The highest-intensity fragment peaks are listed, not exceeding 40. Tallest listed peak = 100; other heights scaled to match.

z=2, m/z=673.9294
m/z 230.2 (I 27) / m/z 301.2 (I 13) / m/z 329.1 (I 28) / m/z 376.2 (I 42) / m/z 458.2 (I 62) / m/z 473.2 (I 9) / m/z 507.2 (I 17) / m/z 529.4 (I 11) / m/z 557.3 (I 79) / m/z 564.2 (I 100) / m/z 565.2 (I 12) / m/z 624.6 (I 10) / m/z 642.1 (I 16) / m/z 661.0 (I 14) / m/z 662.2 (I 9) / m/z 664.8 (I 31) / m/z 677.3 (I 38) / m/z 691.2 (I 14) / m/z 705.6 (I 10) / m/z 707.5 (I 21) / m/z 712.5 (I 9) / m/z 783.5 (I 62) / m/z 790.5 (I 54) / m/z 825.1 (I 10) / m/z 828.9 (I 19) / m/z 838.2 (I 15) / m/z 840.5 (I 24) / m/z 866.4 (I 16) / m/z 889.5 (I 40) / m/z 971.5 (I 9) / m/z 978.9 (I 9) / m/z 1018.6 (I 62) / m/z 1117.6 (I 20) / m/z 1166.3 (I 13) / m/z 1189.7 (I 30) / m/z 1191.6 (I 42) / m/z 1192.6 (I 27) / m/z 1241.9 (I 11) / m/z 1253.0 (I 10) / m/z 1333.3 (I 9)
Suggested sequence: [TMT6plex]-VEVLLGMK[TMT6plex] (confident)
Modified residues: a TMT 6/10/11-plex tag on the N-terminus and a TMT 6/10/11-plex tag on K8 | Formula: C56[13C]8H113N11[15N]2O15S | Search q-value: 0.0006 | From protein: Thrombospondin type-1 domain-containing protein 7A (THSD7A, Q9UPZ6) | Protein positions: 979-986 | Measured neutral mass: 1345.844 Da | Residues the ladder does not order: none
Peaks accounted for:
m/z 301.2: a1+
m/z 329.1: b1+
m/z 376.2: y1+
m/z 458.2: b2+
m/z 507.2: y2+
m/z 529.4: a3+
m/z 557.3: b3+
m/z 564.2: y3+
m/z 565.2: y3+ isotope
m/z 664.8: precursor-H2O++
m/z 677.3: y4+
m/z 783.5: b5+
m/z 790.5: y5+
m/z 840.5: b6+
m/z 889.5: y6+
m/z 971.5: b7+
m/z 1018.6: y7+

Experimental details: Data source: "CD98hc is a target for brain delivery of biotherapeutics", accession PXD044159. The sample was prepared from Homo sapiens. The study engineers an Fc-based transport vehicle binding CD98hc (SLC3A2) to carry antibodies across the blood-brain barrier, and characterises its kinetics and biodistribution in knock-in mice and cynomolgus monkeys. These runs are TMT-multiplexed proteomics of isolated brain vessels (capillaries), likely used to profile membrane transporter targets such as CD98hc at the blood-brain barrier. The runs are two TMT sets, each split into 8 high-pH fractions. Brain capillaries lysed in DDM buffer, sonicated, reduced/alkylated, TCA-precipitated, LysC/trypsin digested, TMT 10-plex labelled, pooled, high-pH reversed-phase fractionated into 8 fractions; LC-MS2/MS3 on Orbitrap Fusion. The enzyme used for digestion was trypsin. Instrument and fragmentation method: Orbitrap Fusion, CID. Fragment tolerance: 0.5 m/z.